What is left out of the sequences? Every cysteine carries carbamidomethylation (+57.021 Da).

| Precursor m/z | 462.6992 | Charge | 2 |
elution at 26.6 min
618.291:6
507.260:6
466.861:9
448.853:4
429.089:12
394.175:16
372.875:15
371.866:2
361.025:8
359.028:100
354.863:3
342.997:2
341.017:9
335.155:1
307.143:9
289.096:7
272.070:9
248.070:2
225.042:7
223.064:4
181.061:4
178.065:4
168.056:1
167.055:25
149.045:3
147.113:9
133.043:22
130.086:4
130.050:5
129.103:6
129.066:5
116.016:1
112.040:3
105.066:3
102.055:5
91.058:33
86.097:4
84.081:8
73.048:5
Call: QCEICSK (very likely, 95%)
Modifications: only the fixed ones; Precursor mass error: -0.3 ppm; Explained intensity: 27%; Bond coverage: 4 of 6; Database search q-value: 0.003; Residues whose order the peaks leave open: Q1-C2, C5-S6
Labelled peaks:
- 84.081: imm K-NH3
- 86.097: imm L/I
- 102.055: imm E
- 129.103: y1-H2O
- 130.086: y1-NH3
- 133.043: imm C(cam)
- 147.113: y1
- 272.070: b2-NH3
- 289.096: b2
- 394.175: y3
- 507.260: y4
- 618.291: y5-H2O

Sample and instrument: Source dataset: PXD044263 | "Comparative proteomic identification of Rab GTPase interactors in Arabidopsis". Species: Arabidopsis thaliana. The protease used was trypsin. Data acquired on Q Exactive.